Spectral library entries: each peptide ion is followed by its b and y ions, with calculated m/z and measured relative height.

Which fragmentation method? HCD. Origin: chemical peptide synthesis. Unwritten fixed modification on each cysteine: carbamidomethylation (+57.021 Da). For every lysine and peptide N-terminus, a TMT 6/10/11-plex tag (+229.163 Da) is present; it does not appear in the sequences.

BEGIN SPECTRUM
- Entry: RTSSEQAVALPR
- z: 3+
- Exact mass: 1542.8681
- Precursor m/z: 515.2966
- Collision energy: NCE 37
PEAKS
175.119 → 37 (y1); 193.639 → 6 (b1²⁺); 244.163 → 4 (b2²⁺); 272.172 → 33 (y2); 278.184 → 2 (y5²⁺);
287.679 → 3 (b3²⁺); 331.195 → 6 (b4²⁺); 385.256 → 22 (y3); 395.716 → 48 (b5²⁺); 456.293 → 100 (y4);
459.746 → 76 (b6²⁺); 495.264 → 83 (b7²⁺); 544.799 → 68 (b8²⁺); 555.361 → 62 (y5); 579.809 → 2 (y11²⁺);
580.317 → 71 (b9²⁺); 626.398 → 53 (y6); 636.859 → 11 (b10²⁺); 661.383 → 3 (b4); 754.457 → 24 (y7);
790.426 → 14 (b5); 883.500 → 5 (y8); 918.484 → 9 (b6); 970.532 → 3 (y9); 989.521 → 12 (b7);
1057.564 → 4 (y10); 1088.590 → 3 (b8); 1158.611 → 3 (y11); 1159.627 → 10 (b9)
END SPECTRUM

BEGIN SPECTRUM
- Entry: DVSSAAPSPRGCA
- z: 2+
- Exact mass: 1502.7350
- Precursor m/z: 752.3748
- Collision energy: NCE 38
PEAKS
250.086 → 6 (y2); 307.107 → 3 (y3); 345.197 → 100 (b1); 444.266 → 26 (b2); 463.208 → 2 (y4);
531.298 → 17 (b3); 560.261 → 13 (y5); 599.325 → 10 (b10²⁺); 618.330 → 27 (b4); 627.836 → 2 (b11²⁺);
647.293 → 3 (y6); 689.367 → 47 (b5); 707.851 → 3 (b12²⁺); 744.346 → 25 (y7); 760.404 → 54 (b6);
815.383 → 11 (y8); 857.457 → 3 (b7); 886.420 → 8 (y9); 944.489 → 9 (b8); 973.452 → 8 (y10);
1060.484 → 15 (y11); 1159.552 → 21 (y12)
END SPECTRUM

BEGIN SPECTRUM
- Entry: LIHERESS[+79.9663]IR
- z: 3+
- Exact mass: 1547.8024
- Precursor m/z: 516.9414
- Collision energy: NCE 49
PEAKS
175.119 → 100 (y1); 228.104 → 2 (y3²⁺); 288.203 → 30 (y2); 297.202 → 13 (b3²⁺); 343.254 → 90 (b1);
361.724 → 7 (b4²⁺); 439.774 → 7 (b5²⁺); 456.338 → 79 (b2); 504.295 → 3 (b6²⁺); 547.811 → 2 (b7²⁺);
593.397 → 11 (b3); 722.440 → 4 (b4)
END SPECTRUM